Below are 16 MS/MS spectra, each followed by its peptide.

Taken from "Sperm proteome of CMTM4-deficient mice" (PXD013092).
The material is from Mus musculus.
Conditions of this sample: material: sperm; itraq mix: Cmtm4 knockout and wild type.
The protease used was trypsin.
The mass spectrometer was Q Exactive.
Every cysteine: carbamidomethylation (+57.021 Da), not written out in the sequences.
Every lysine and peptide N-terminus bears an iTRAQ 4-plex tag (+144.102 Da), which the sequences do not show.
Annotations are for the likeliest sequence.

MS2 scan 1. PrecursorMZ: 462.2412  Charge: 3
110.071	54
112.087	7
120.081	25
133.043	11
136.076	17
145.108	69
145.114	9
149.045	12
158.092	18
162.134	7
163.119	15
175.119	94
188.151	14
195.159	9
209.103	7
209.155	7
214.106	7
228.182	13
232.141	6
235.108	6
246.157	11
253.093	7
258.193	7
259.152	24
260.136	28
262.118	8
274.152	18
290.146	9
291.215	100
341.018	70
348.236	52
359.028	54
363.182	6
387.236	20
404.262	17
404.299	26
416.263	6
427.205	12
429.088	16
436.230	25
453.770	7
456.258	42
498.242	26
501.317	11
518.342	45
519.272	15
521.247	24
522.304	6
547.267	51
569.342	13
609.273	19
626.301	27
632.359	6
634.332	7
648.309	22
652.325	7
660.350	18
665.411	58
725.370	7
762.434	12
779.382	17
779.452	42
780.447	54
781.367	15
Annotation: 175.119 -> y(1); 290.146 -> y(2); 427.205 -> y(3); 214.106 -> y(3)^2; 498.242 -> y(4); 626.301 -> y(5); 725.370 -> y(6); 274.152 -> b(1); 387.236 -> b(2); 547.267 -> b(3); 660.350 -> b(4); 158.092 -> y(1)-17; 609.273 -> y(5)-17; 246.157 -> a(1); 519.272 -> a(3); 632.359 -> a(4); 436.230 -> internal-VQAH; 110.071 -> imm(H); 112.087 -> imm(R-17); 133.043 -> imm(C(cam)); 145.108 -> cleaved tag
Leading candidate: ELCLVQAHDR, 0.99
Monoisotopic mass: 1383.7051 Da; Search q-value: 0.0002

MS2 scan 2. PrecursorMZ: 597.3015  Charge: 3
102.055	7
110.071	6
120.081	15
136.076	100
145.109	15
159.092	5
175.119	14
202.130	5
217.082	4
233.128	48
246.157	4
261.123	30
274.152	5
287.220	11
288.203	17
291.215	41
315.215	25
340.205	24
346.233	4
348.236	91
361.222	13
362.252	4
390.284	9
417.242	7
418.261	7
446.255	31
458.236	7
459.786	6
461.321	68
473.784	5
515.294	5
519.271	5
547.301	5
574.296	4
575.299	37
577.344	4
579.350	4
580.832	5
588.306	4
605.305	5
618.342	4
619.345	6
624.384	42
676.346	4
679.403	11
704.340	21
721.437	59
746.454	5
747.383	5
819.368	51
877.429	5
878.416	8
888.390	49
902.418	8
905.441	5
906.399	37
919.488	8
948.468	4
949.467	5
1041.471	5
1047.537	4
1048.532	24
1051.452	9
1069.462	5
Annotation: 291.215 -> y(1); 348.236 -> y(2); 461.321 -> y(3); 624.384 -> y(4); 721.437 -> y(5); 361.222 -> y(5)^2; 202.130 -> b(1); 315.215 -> b(2); 446.255 -> b(3); 575.299 -> b(4); 704.340 -> b(5); 819.368 -> b(6); 906.399 -> b(7); 1069.462 -> b(8); 888.390 -> b(7)-18; 1051.452 -> b(8)-18; 287.220 -> a(2); 418.261 -> a(3); 547.301 -> a(4); 676.346 -> a(5); 1041.471 -> a(8); 233.128 -> internal-YP-28; 261.123 -> internal-YP; 102.055 -> imm(E); 136.076 -> imm(Y); 145.109 -> cleaved tag
Leading candidate: GIMEEDSYPYIGK, 0.99
Monoisotopic mass: 1788.8848 Da; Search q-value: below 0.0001

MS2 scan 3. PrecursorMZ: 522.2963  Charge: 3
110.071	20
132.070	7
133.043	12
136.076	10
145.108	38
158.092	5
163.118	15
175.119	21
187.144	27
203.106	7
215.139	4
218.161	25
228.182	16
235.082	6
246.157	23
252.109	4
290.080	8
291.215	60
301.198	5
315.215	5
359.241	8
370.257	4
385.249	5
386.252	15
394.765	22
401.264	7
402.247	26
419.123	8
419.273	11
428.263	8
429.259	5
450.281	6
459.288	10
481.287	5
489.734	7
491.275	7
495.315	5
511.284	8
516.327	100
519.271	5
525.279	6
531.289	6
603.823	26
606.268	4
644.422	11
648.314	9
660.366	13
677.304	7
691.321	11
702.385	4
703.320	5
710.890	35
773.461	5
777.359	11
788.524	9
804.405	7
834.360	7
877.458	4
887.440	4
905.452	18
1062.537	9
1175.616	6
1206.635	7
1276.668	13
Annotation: 291.215 -> y(1); 419.273 -> y(2); 516.327 -> y(3); 788.524 -> y(4); 394.765 -> y(4)^2; 459.288 -> y(5)^2; 1206.635 -> y(7); 603.823 -> y(7)^2; 660.366 -> y(8)^2; 246.157 -> b(1); 359.241 -> b(2); 519.271 -> b(3); 648.314 -> b(4); 777.359 -> b(5); 525.279 -> b(6)^2; 401.264 -> y(2)-18; 402.247 -> y(2)-17; 386.252 -> y(4)-17^2; 450.281 -> y(5)-18^2; 218.161 -> a(1); 491.275 -> a(3); 290.080 -> internal-CE; 370.257 -> internal-KP; 419.123 -> internal-CEE; 531.289 -> internal-EEK; 691.321 -> internal-CEEK; 133.043 -> imm(C(cam)); 145.108 -> cleaved tag
Leading candidate: TLCEEKPQK, 0.99
Monoisotopic mass: 1563.8656 Da; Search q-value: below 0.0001

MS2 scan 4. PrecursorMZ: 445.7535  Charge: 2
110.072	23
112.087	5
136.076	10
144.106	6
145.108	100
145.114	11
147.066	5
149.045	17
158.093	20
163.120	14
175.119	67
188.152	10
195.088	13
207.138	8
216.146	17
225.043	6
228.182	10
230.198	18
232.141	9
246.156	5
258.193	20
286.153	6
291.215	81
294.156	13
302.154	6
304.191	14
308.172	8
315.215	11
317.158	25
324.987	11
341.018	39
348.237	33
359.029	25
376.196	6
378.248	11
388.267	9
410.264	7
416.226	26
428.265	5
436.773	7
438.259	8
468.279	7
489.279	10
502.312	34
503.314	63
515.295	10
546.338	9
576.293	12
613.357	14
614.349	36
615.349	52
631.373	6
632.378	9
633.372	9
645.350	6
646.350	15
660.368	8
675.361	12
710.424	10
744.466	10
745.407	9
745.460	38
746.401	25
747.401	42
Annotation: 175.119 -> y(1); 246.156 -> y(2); 576.293 -> y(6); 675.361 -> y(7); 216.146 -> b(1); 315.215 -> b(2); 645.350 -> b(6); 158.093 -> y(1)-17; 286.153 -> y(3)-17; 188.152 -> a(1); 112.087 -> imm(R-17); 145.108 -> cleaved tag
Leading candidate: AVMAAGAR, 0.90
Monoisotopic mass: 889.4926 Da; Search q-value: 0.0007

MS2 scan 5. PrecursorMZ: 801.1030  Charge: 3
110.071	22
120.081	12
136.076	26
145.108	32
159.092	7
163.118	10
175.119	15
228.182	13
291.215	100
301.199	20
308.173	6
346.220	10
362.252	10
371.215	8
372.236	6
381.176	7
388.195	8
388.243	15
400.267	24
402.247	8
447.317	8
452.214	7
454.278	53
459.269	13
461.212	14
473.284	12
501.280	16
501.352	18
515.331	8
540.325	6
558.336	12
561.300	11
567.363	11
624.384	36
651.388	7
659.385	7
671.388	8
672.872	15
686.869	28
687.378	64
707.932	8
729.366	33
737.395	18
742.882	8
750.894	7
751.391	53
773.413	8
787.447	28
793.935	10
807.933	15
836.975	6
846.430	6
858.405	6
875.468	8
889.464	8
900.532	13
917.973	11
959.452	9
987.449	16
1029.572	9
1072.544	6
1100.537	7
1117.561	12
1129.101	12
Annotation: 291.215 -> y(1); 454.278 -> y(2); 567.363 -> y(3); 624.384 -> y(4); 787.447 -> y(5); 900.532 -> y(6); 1029.572 -> y(7); 651.388 -> y(8)^2; 707.932 -> y(9)^2; 836.975 -> y(11)^2; 388.243 -> b(2); 729.366 -> b(5); 858.405 -> b(6); 987.449 -> b(7); 1100.537 -> b(8); 686.869 -> b(9)^2; 751.391 -> b(10)^2; 807.933 -> b(11)^2; 889.464 -> b(12)^2; 917.973 -> b(13)^2; 371.215 -> b(2)-17; 742.882 -> b(10)-17^2; 959.452 -> a(7); 1072.544 -> a(8); 402.247 -> internal-KE; 515.331 -> internal-ELK; 136.076 -> imm(Y); 145.108 -> cleaved tag
Leading candidate: SRPEDEELKELYGLYK, 0.99
Monoisotopic mass: 2400.2902 Da; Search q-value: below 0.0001

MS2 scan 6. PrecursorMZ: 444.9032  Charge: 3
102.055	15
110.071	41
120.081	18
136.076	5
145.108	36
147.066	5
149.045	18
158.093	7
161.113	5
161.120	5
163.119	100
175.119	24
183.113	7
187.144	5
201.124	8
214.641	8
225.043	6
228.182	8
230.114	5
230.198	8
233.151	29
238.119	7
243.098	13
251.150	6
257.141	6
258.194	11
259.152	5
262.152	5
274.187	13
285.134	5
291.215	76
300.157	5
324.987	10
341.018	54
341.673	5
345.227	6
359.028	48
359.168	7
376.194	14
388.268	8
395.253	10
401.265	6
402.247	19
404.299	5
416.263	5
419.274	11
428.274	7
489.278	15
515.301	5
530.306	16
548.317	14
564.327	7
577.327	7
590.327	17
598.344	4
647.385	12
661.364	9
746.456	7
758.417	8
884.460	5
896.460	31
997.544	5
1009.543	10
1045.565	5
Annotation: 291.215 -> y(1); 428.274 -> y(2); 214.641 -> y(2)^2; 515.301 -> y(3); 258.194 -> b(1); 395.253 -> b(2); 274.187 -> y(1)-17; 598.344 -> y(4)-64; 230.198 -> a(1); 102.055 -> imm(E); 110.071 -> imm(H); 120.081 -> imm(F); 145.108 -> cleaved tag
Leading candidate: LHFEM[+15.9949]SHK, 0.95
Monoisotopic mass: 1331.6900 Da; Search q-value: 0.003

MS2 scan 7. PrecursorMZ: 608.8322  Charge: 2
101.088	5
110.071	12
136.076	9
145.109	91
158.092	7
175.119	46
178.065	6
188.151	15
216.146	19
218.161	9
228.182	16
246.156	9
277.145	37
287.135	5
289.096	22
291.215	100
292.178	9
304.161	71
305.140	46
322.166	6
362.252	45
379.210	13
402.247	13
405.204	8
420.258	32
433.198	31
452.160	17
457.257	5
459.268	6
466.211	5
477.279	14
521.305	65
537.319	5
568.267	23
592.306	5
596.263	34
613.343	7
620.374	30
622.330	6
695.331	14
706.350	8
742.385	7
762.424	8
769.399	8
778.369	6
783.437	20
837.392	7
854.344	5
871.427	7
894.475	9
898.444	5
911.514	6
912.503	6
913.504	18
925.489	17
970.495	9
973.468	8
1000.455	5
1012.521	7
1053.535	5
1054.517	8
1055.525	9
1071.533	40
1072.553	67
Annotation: 175.119 -> y(1); 304.161 -> y(2); 762.424 -> y(5); 925.489 -> y(6); 292.178 -> b(1); 913.504 -> b(5); 457.257 -> b(5)^2; 158.092 -> y(1)-17; 287.135 -> y(2)-17; 136.076 -> imm(Y); 145.109 -> cleaved tag
Leading candidate: FYAKDER, 0.95
Monoisotopic mass: 1215.6492 Da; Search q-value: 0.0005

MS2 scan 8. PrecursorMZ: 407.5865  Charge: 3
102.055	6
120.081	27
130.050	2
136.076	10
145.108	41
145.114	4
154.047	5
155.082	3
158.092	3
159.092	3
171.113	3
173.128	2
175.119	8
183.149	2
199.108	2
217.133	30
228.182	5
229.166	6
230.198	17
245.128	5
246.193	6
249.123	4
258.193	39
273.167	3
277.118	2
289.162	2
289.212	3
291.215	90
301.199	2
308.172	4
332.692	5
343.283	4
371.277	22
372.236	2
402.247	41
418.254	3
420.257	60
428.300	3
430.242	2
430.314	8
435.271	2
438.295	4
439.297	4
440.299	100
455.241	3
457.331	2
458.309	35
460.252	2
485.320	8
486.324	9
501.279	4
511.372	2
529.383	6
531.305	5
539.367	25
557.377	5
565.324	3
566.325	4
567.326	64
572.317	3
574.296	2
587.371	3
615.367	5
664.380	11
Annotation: 291.215 -> y(1); 420.257 -> y(2); 567.326 -> y(3); 664.380 -> y(4); 332.692 -> y(4)^2; 258.193 -> b(1); 371.277 -> b(2); 458.309 -> b(3); 557.377 -> b(4); 402.247 -> y(2)-18; 440.299 -> b(3)-18; 539.367 -> b(4)-18; 230.198 -> a(1); 343.283 -> a(2); 430.314 -> a(3); 529.383 -> a(4); 217.133 -> internal-PF-28; 245.128 -> internal-PF; 249.123 -> internal-FE-28; 277.118 -> internal-FE; 102.055 -> imm(E); 120.081 -> imm(F); 145.108 -> cleaved tag
Leading candidate: LLSVPFEK, 0.99
Monoisotopic mass: 1219.7420 Da; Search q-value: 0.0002

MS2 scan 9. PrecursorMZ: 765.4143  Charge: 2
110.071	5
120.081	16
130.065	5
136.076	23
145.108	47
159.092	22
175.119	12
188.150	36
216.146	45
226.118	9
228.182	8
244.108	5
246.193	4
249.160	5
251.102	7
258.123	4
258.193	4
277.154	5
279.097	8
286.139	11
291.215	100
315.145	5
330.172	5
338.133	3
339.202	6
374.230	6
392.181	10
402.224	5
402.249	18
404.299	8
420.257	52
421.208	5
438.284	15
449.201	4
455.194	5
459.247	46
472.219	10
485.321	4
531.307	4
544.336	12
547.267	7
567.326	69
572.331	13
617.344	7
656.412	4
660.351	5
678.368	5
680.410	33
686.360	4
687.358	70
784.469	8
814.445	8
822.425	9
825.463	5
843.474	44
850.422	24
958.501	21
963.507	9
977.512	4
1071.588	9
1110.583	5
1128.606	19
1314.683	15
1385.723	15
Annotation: 291.215 -> y(1); 420.257 -> y(2); 567.326 -> y(3); 680.410 -> y(4); 843.474 -> y(5); 958.501 -> y(6); 1071.588 -> y(7); 1128.606 -> y(8); 1314.683 -> y(9); 216.146 -> b(1); 402.224 -> b(2); 459.247 -> b(3); 572.331 -> b(4); 687.358 -> b(5); 850.422 -> b(6); 963.507 -> b(7); 1110.583 -> b(8); 402.249 -> y(2)-18; 825.463 -> y(5)-18; 188.150 -> a(1); 374.230 -> a(2); 544.336 -> a(4); 822.425 -> a(6); 244.108 -> internal-WG; 249.160 -> internal-YL-28; 251.102 -> internal-DY-28; 277.154 -> internal-YL; 279.097 -> internal-DY; 286.139 -> internal-GLD; 392.181 -> internal-LDY; 449.201 -> internal-GLDY; 472.219 -> internal-WGLD; 120.081 -> imm(F); 136.076 -> imm(Y); 159.092 -> imm(W); 145.108 -> cleaved tag
Leading candidate: AWGLDYLFEK, 0.99
Monoisotopic mass: 1528.8170 Da; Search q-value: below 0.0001

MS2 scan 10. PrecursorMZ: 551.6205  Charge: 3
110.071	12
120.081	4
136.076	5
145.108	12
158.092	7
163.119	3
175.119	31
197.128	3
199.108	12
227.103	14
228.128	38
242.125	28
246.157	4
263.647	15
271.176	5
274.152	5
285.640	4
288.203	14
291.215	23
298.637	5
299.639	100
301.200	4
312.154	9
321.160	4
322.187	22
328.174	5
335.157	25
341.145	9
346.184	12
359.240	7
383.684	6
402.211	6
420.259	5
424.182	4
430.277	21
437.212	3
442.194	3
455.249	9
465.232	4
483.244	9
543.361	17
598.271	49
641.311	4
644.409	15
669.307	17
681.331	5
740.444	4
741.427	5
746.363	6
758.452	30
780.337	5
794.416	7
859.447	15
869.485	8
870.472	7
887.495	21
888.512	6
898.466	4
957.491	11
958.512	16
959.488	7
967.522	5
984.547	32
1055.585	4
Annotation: 175.119 -> y(1); 288.203 -> y(2); 359.240 -> y(3); 430.277 -> y(4); 543.361 -> y(5); 644.409 -> y(6); 758.452 -> y(7); 887.495 -> y(8); 984.547 -> y(9); 1055.585 -> y(10); 346.184 -> b(3); 483.244 -> b(4); 242.125 -> b(4)^2; 598.271 -> b(5); 299.639 -> b(5)^2; 669.307 -> b(6); 335.157 -> b(6)^2; 383.684 -> b(7)^2; 158.092 -> y(1)-17; 271.176 -> y(2)-17; 740.444 -> y(7)-18; 741.427 -> y(7)-17; 869.485 -> y(8)-18; 870.472 -> y(8)-17; 967.522 -> y(9)-17; 328.174 -> b(3)-18; 465.232 -> b(4)-18; 455.249 -> a(4); 641.311 -> a(6); 199.108 -> internal-PE-28; 227.103 -> internal-PE; 341.145 -> internal-PEN; 442.194 -> internal-PENT; 110.071 -> imm(H); 145.108 -> cleaved tag
Leading candidate: GGSHDAPENTLAAIR, 0.99
Monoisotopic mass: 1651.8400 Da; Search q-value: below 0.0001

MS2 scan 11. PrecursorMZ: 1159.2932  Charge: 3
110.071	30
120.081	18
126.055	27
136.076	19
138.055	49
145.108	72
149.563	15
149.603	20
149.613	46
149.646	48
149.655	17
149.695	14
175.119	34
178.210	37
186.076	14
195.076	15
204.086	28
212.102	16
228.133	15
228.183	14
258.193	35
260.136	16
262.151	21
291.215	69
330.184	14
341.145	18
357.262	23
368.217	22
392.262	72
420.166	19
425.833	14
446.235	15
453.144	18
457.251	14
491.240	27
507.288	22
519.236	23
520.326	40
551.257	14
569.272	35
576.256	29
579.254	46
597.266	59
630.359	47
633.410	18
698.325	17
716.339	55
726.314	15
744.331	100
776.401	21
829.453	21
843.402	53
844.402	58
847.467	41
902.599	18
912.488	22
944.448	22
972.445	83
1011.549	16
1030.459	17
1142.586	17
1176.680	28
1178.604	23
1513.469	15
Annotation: 175.119 -> y(1); 847.467 -> y(7); 1176.680 -> y(9); 1011.549 -> y(16)^2; 258.193 -> b(1); 357.262 -> b(2); 630.359 -> b(5); 829.453 -> b(7); 912.488 -> b(8)-18; 120.081 -> imm(F); 145.108 -> cleaved tag
Leading candidate: IVSGEAQTVQVTPENLQDFVGKPVFTVER, 0.90
Monoisotopic mass: 3474.8602 Da; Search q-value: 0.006

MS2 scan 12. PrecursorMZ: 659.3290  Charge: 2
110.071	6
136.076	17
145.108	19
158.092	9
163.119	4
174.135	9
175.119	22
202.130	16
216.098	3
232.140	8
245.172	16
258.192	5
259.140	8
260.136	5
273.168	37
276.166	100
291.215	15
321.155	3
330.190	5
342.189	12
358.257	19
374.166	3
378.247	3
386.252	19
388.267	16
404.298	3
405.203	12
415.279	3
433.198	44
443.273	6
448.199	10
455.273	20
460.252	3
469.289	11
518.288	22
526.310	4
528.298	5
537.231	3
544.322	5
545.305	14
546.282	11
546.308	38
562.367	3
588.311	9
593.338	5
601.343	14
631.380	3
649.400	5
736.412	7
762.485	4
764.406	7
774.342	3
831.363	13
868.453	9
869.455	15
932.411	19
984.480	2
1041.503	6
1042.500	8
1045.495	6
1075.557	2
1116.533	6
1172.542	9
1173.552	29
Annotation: 175.119 -> y(1); 276.166 -> y(2); 774.342 -> y(6); 831.363 -> y(7); 932.411 -> y(8); 1045.495 -> y(9); 1116.533 -> y(10); 202.130 -> b(1); 273.168 -> b(2); 386.252 -> b(3); 544.322 -> b(5); 601.343 -> b(6); 764.406 -> b(7); 1042.500 -> b(9); 158.092 -> y(1)-17; 259.140 -> y(2)-17; 374.166 -> y(3)-17; 537.231 -> y(4)-17; 469.289 -> b(4)-18; 526.310 -> b(5)-18; 174.135 -> a(1); 245.172 -> a(2); 358.257 -> a(3); 736.412 -> a(7); 216.098 -> internal-TGG; 136.076 -> imm(Y); 145.108 -> cleaved tag
Leading candidate: GALTGGYYDTR, 0.99
Monoisotopic mass: 1316.6483 Da; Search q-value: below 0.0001

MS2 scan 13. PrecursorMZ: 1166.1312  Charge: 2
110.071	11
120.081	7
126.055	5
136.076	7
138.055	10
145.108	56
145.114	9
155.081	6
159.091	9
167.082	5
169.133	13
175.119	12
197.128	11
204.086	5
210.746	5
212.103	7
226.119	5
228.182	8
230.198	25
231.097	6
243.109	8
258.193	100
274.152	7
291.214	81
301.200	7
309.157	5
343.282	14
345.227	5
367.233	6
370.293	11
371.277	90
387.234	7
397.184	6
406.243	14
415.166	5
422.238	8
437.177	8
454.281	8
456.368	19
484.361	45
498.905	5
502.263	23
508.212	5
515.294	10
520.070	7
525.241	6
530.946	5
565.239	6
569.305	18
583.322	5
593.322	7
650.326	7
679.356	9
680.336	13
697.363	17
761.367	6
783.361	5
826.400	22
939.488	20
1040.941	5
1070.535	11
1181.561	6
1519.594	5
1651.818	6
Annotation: 291.214 -> y(1); 406.243 -> y(2); 569.305 -> y(3); 697.363 -> y(4); 826.400 -> y(5); 939.488 -> y(6); 1070.535 -> y(7); 258.193 -> b(1); 371.277 -> b(2); 484.361 -> b(3); 679.356 -> y(4)-18; 680.336 -> y(4)-17; 1181.561 -> y(8)-17; 230.198 -> a(1); 343.282 -> a(2); 456.368 -> a(3); 155.081 -> internal-GP; 169.133 -> internal-PV-28; 197.128 -> internal-PV; 226.119 -> internal-GPA; 243.109 -> internal-NQ; 367.233 -> internal-LPVG; 397.184 -> internal-PAGGN; 422.238 -> internal-PVGPA; 525.241 -> internal-PAGGNQ; 136.076 -> imm(Y); 145.108 -> cleaved tag
Leading candidate: LILPVGPAGGNQMLEQYDK, 0.99
Monoisotopic mass: 2330.2548 Da; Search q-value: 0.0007

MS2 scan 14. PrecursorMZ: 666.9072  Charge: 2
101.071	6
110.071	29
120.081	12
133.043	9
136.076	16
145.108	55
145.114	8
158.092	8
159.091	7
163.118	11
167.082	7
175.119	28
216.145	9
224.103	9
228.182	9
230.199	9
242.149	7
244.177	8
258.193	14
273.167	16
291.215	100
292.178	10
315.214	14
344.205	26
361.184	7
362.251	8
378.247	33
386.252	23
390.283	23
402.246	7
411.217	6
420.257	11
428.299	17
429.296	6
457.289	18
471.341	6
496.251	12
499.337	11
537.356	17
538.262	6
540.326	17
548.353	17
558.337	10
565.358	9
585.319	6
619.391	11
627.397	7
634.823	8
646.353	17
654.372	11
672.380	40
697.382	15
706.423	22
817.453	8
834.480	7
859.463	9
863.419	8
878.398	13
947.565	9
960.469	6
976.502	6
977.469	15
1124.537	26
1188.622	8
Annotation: 291.215 -> y(1); 378.247 -> y(2); 548.353 -> y(4); 619.391 -> y(5); 706.423 -> y(6); 834.480 -> y(7); 947.565 -> y(8); 258.193 -> b(1); 386.252 -> b(2); 499.337 -> b(3); 627.397 -> b(4); 817.453 -> y(7)-17; 230.199 -> a(1); 471.341 -> a(3); 242.149 -> internal-AGI; 101.071 -> imm(Q); 145.108 -> cleaved tag
Leading candidate: LQLQSAGISK, 0.99
Monoisotopic mass: 1331.8016 Da; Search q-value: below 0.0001

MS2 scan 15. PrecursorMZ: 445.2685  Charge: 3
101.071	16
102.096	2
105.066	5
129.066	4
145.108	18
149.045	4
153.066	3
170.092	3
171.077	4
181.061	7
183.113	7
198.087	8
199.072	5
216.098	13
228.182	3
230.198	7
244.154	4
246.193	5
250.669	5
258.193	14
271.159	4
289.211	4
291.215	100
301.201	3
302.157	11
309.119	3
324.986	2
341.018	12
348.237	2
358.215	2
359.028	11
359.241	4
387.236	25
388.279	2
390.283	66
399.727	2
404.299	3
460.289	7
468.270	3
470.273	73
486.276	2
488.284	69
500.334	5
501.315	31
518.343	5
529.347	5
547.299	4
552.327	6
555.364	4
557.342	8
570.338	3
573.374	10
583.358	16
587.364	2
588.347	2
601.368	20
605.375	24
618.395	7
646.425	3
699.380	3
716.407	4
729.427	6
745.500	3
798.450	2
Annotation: 291.215 -> y(1); 390.283 -> y(2); 518.343 -> y(3); 605.375 -> y(4); 258.193 -> b(1); 387.236 -> b(2); 488.284 -> b(3); 601.368 -> b(4); 729.427 -> b(5); 500.334 -> y(3)-18; 501.315 -> y(3)-17; 587.364 -> y(4)-18; 588.347 -> y(4)-17; 716.407 -> y(5)-17; 358.215 -> y(5)-18^2; 470.273 -> b(3)-18; 583.358 -> b(4)-18; 798.450 -> b(6)-18; 230.198 -> a(1); 359.241 -> a(2); 460.289 -> a(3); 573.374 -> a(4); 198.087 -> internal-QS-18; 216.098 -> internal-QS; 101.071 -> imm(Q); 145.108 -> cleaved tag
Leading candidate: LETLQSQVK, 0.99
Monoisotopic mass: 1332.7857 Da; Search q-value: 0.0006

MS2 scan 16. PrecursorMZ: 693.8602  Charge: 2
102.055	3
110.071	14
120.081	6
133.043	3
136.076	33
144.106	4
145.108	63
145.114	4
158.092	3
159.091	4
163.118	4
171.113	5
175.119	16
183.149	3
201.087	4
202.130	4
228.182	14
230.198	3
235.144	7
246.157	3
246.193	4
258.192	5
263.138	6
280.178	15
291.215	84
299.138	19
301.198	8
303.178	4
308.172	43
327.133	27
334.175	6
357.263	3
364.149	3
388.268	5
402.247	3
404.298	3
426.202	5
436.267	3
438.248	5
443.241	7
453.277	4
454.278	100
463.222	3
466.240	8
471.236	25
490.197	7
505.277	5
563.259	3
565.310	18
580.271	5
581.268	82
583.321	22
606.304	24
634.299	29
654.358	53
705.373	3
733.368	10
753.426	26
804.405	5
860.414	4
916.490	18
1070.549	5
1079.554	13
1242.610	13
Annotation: 291.215 -> y(1); 454.278 -> y(2); 583.321 -> y(3); 654.358 -> y(4); 753.426 -> y(5); 916.490 -> y(6); 1079.554 -> y(7); 308.172 -> b(1); 471.236 -> b(2); 634.299 -> b(3); 733.368 -> b(4); 804.405 -> b(5); 436.267 -> y(2)-18; 565.310 -> y(3)-18; 280.178 -> a(1); 443.241 -> a(2); 606.304 -> a(3); 705.373 -> a(4); 171.113 -> internal-VA; 201.087 -> internal-AE; 235.144 -> internal-YV-28; 263.138 -> internal-YV; 299.138 -> internal-YY-28; 327.133 -> internal-YY; 334.175 -> internal-YVA; 364.149 -> internal-AEY; 426.202 -> internal-YYV; 463.222 -> internal-YVAE; 102.055 -> imm(E); 136.076 -> imm(Y); 145.108 -> cleaved tag
Leading candidate: YYYVAEYK, 0.99
Monoisotopic mass: 1385.7111 Da; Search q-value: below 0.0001